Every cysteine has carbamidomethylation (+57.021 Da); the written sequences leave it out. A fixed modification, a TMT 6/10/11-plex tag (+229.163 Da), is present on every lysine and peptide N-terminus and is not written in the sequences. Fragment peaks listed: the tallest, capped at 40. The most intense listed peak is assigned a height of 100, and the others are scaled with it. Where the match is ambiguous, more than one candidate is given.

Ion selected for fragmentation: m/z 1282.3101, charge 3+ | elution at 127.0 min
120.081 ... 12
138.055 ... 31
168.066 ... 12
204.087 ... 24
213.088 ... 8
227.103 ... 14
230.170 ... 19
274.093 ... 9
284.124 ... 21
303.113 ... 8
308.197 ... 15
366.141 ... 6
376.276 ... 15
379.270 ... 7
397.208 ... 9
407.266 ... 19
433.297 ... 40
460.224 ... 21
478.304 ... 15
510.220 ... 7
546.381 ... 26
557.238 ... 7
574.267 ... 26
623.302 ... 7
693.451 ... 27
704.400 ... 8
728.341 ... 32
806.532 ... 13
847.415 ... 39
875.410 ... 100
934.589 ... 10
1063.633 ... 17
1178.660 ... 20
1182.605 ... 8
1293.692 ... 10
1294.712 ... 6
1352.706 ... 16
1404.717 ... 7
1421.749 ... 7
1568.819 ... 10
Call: DDNPGFPPLVAPEPDALCAAFQDN[Deamidated]EQLFLGK (secure, 98%)
PTMs: deamidation on N24
Theoretical neutral mass: 3843.9071 Da
Matched intensity: 85%
Cleavages seen: 17 of 30
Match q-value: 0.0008
Organism: Canis lupus
Neutral mass: 3843.908 Da
Peak identities: immonium F at 120.08 | internal PD at 213.09 | internal PE at 227.10 | intact tag at 230.17 | internal PDA at 284.12 | internal CAA at 303.11 | internal PPL at 308.20 | y1 at 376.28 | internal VAPE at 397.21 | internal PPLV at 407.27 | y2 at 433.30 | b2 at 460.22 | internal PPLVA at 478.30 | internal PEPDA at 510.22 | y3 at 546.38 | b3-NH3 at 557.24 | b3 at 574.27 | internal PEPDAL at 623.30 | y4 at 693.45 | b5 at 728.34 | y5 at 806.53 | a6 at 847.42 | b6 at 875.41 | y6 at 934.59 | y7 at 1063.63 | y8 at 1178.66 | b9 at 1182.61 | y9 at 1293.69 | b11 at 1352.71 | y10-NH3 at 1404.72 | y10 at 1421.75 | y11 at 1568.82

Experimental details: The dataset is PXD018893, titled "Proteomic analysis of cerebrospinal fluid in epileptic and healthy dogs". Taxonomy: Canis lupus familiaris. Cerebrospinal fluid proteomes of healthy dogs, dogs with idiopathic epilepsy with or without antiepileptic medication, and dogs with seizures due to structural brain abnormalities were compared. Individual samples were TMT-labelled and multiplexed with a pooled internal standard. Digestion was done with trypsin. Spectra were acquired on Q Exactive Plus.